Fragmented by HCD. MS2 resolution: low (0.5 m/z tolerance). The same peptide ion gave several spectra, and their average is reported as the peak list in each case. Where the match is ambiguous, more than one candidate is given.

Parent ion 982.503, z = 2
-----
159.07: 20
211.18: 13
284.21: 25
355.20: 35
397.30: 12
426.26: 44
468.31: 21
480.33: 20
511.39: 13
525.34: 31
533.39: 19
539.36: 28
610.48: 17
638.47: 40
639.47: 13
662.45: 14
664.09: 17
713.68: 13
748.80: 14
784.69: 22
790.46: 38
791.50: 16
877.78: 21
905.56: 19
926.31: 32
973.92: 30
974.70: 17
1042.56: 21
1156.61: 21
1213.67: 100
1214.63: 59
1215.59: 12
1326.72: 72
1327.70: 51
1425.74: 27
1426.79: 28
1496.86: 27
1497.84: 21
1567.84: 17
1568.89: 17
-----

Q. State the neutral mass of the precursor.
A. The expression (m/z − 1.00728) × 2 evaluates to 1962.991 Da.

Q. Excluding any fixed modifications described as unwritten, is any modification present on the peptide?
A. No reportable modification.

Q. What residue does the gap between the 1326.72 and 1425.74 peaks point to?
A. gap=99.02; residue=valine (V); residue mass=99.07

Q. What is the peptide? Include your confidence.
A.
- LPWAAVIGNHDQEGTLSR [high]

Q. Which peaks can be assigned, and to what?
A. 159.07 -> immonium W, 211.18 -> b2, 397.30 -> b3, 468.31 -> b4, 511.39 -> a5, 533.39 -> y5, 539.36 -> b5, 610.48 -> a6, 638.47 -> b6, 639.47 -> b6 isotope, 662.45 -> y6, 664.09 -> y12^2+, 713.68 -> y13^2+, 748.80 -> y14^2+, 784.69 -> y15^2+, 790.46 -> y7, 791.50 -> y7 isotope, 877.78 -> y16^2+, 905.56 -> y8 or b9-17, 926.31 -> y17^2+, 1042.56 -> y9, 1156.61 -> y10, 1213.67 -> y11, 1214.63 -> y11 isotope, 1326.72 -> y12, 1327.70 -> y12 isotope, 1425.74 -> y13, 1426.79 -> y13 isotope, 1496.86 -> y14, 1497.84 -> y14 isotope, 1567.84 -> y15, 1568.89 -> y15 isotope